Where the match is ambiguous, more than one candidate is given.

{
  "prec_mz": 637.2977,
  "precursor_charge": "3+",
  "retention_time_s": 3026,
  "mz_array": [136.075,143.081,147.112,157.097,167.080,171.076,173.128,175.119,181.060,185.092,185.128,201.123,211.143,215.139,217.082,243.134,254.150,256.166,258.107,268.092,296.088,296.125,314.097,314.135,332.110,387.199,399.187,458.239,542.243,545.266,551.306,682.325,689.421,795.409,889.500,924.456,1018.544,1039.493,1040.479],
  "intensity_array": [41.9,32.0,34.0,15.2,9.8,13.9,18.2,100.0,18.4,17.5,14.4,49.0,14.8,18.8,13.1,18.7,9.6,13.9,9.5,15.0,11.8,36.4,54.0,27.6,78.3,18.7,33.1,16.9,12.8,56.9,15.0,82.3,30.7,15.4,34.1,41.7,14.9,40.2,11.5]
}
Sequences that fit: {"ESDIPSELDEIHSAPDR": "99%"}
Molecular formula: C79H124N22O33 | Bonds covered: 11 of 16 | Observed mass: 1908.871 Da | Residues the ladder does not order: E1-S2, I4-P5, S6-L8, P15-D16
Annotation: 175.12 [y1+ +R], 387.20 [y3+ +PD], 458.24 [y4+ +A], 545.27 [y5+ +S], 682.33 [y6+ +H], 795.41 [y7+ +I], 924.46 [y8+ +E], 1039.49 [y9+ +D], 217.08 [b2+ +ES], 332.11 [b3+ +D], 542.24 [b5+ +IP], 314.10 [b3-H2O+], 157.10 [PS-CO internal], 167.08 [PS-H2O internal], 185.09 [PS internal], 211.14 [IP internal], 215.14 [EL-CO internal], 243.13 [EL internal], 296.13 [PSE-H2O internal], 314.14 [PSE internal]

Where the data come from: Sample organism: Microbacterium sp. Experimental condition: strain: HG3. Proteins were proteolysed with trypsin. Instrument: Q Exactive HF.